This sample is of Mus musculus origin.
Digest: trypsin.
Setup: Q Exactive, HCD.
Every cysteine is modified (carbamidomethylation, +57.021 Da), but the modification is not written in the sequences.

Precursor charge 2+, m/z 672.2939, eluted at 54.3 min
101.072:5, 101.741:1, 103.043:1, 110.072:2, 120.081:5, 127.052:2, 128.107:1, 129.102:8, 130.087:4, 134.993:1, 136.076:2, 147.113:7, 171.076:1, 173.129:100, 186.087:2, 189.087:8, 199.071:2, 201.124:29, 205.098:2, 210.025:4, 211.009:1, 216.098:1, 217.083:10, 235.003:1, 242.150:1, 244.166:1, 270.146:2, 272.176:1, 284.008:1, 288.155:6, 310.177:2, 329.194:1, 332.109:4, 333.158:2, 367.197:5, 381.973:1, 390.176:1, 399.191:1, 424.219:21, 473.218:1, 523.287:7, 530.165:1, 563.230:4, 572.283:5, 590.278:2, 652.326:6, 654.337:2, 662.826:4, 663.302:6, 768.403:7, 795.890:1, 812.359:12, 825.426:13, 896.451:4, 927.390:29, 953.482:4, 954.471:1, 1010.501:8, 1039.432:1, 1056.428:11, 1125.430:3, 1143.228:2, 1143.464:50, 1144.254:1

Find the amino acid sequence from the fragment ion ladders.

A neutral mass of 1342.573 Da follows from the precursor at m/z 672.2939 with charge 2+.

Start at 19.018 (water plus a proton) and follow the y series from the C-terminus:
y1 147.113: +128.095 = K
y2 310.177: +163.064 = Y
y3 367.197: +57.020 = G
y4 424.219: +57.022 = G
y5 523.287: +99.068 = V
y6 652.326: +129.039 = E
y7 812.359: +160.033 = C(+57.02)
y8 927.390: +115.031 = D
y9 1056.428: +129.038 = E
y10 1143.464: +87.036 = S
Step from the final y ion to the whole peptide (MH+): 200.12 = possibly L/I + S, or T + V (order not shown)

Series: b; read from: N-terminus; start: a proton (1.007):
b2 201.124: +200.117 = possibly L/I + S, or T + V (order not shown)
b3 288.155: +87.031 = S

These singly charged ions give only part of the sequence: [200.117 Da]SEDCEVGGYK.

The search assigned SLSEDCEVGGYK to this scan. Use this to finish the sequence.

- SL: calculated 200.116, observed 200.117
Its calculated mass is 1342.571 Da, and the precursor gives 1342.573.

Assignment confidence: near certain
Fragment ions: 147.11 -> y(1) +K, 310.18 -> y(2) +Y, 367.20 -> y(3) +G, 424.22 -> y(4) +G, 523.29 -> y(5) +V, 652.33 -> y(6) +E, 812.36 -> y(7) +C, 927.39 -> y(8) +D, 1056.43 -> y(9) +E, 1143.46 -> y(10) +S, 201.12 -> b(2) +SL, 288.16 -> b(3) +S, 129.10 -> y(1)-H2O, 130.09 -> y(1)-NH3, 563.23 -> y(10)-H2O++, 270.15 -> b(3)-H2O, 399.19 -> b(4)-H2O, 173.13 -> a(2), 189.09 -> internal SE-CO, 199.07 -> internal SE-H2O, 217.08 -> internal SE, 332.11 -> internal SED, 136.08 -> immonium Y